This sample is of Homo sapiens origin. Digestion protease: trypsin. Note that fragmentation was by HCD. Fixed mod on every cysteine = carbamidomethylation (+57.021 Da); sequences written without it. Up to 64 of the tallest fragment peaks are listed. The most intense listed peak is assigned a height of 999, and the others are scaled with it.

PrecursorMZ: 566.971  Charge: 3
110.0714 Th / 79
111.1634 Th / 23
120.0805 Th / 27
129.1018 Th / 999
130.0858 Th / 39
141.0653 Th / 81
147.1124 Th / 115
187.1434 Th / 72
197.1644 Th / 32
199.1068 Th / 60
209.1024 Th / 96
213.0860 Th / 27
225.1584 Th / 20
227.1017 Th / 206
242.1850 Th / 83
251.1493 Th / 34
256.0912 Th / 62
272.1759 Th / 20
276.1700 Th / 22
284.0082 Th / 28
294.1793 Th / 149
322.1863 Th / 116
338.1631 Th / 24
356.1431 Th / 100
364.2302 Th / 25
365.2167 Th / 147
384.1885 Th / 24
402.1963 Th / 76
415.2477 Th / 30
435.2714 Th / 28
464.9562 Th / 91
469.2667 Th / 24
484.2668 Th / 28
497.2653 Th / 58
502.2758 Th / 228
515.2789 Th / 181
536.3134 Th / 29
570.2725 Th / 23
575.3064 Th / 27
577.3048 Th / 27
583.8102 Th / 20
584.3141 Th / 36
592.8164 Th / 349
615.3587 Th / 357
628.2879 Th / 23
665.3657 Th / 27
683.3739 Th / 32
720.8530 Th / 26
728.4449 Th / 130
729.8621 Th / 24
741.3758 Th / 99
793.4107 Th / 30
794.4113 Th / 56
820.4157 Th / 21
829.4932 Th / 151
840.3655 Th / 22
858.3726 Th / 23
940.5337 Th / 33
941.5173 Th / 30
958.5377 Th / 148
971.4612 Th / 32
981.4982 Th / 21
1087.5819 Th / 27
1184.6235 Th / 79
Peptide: LKGTDPEETILHAFK
How sure: almost certain, 99%
Molecular formula: C77H123N19O24 | Theoretical neutral mass: 1697.8988 Da | Intensity explained: 83% | Source protein: Myosin regulatory light chain 10 (MYL10, Q9BUA6)
Fragment matches: 110.0714 [immonium H], 120.0805 [immonium F], 129.1018 [y1-H2O], 130.0858 [y1-NH3], 147.1124 [y1], 199.1068 [internal PE-CO], 209.1024 [internal HA], 213.0860 [internal DP], 225.1584 [b2-NH3], 227.1017 [internal PE], 242.1850 [b2], 251.1493 [internal LH], 276.1700 [y2-H2O], 294.1793 [y2], 322.1863 [internal LHA], 356.1431 [internal PEE], 364.2302 [internal ILH], 365.2167 [y3], 402.1963 [internal KGTD], 415.2477 [y7²⁺], 435.2714 [internal ILHA], 484.2668 [y4-H2O], 497.2653 [b5-H2O], 502.2758 [y4], 515.2789 [b5], 570.2725 [internal PEETI], 583.8102 [y10-H2O²⁺], 592.8164 [y10²⁺], 615.3587 [y5], 720.8530 [y13-NH3²⁺], 728.4449 [y6], 741.3758 [b7], 793.4107 [y14²⁺], 829.4932 [y7], 958.5377 [y8], 971.4612 [b9], 1087.5819 [y9], 1184.6235 [y10]